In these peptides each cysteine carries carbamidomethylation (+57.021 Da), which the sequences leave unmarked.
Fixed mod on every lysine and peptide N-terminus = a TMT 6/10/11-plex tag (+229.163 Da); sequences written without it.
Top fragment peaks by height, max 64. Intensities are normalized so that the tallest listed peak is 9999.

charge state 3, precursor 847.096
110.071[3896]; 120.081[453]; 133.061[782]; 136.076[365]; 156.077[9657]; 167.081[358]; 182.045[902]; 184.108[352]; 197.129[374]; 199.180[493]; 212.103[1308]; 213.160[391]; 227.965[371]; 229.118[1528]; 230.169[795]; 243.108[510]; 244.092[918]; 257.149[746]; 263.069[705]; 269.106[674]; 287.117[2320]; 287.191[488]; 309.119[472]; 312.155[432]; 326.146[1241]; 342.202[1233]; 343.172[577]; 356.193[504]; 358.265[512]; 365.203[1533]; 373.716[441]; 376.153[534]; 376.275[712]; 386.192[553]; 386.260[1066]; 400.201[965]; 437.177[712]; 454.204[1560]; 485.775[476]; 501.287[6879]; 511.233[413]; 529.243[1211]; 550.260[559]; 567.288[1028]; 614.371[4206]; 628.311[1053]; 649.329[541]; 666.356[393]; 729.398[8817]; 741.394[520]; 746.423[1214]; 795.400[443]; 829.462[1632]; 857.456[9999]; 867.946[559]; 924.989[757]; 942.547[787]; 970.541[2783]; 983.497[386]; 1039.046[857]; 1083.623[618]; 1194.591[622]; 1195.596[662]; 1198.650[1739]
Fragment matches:
  156.077 y1
  287.117 y2
  400.201 y3
  529.243 y4
  628.311 y5
  741.394 y6
  983.497 y8
  1194.591 y10
  287.191 b1
  386.260 b2
  501.287 b3
  614.371 b4
  729.398 b5
  857.456 b6
  970.541 b7
  1083.623 b8
  1198.650 b9
  269.106 y2-H2O
  511.233 y4-H2O
  358.265 a2
  829.462 a6
  942.547 a7
  184.108 int PN-CO
  212.103 int PN
  213.160 int LV
  229.118 int DL
  243.108 int NQ
  244.092 int DQ
  263.069 int DM(ox)
  326.146 int PNN
  342.202 int LLD
  356.193 int NQL
  376.153 int LDM(ox)
  454.204 int PNNQ
  567.288 int PNNQL
  666.356 int PNNQLV
  110.071 immonium H
  230.169 whole tag
  1195.596 y10 13C
Ranked matches:
1. GVDLDQLLDM(ox)PNNQLVELMH (high)
Mods: oxidation on M10 | Formula: C106[13C]4H180N27[15N]O36S2 | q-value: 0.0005

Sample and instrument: The sample was sourced from Drosophila melanogaster. 18-24 h embryos lysed in NP40 buffer; anti-HA magnetic bead IP; methanol/chloroform precipitation, trypsin digestion, TMT10plex labelling, pooled; MudPIT (C18/SCX) nanoLC-MS/MS with data-dependent HCD on Orbitrap. For digestion, trypsin was used. Fragmentation by HCD; spectra measured on Orbitrap Fusion.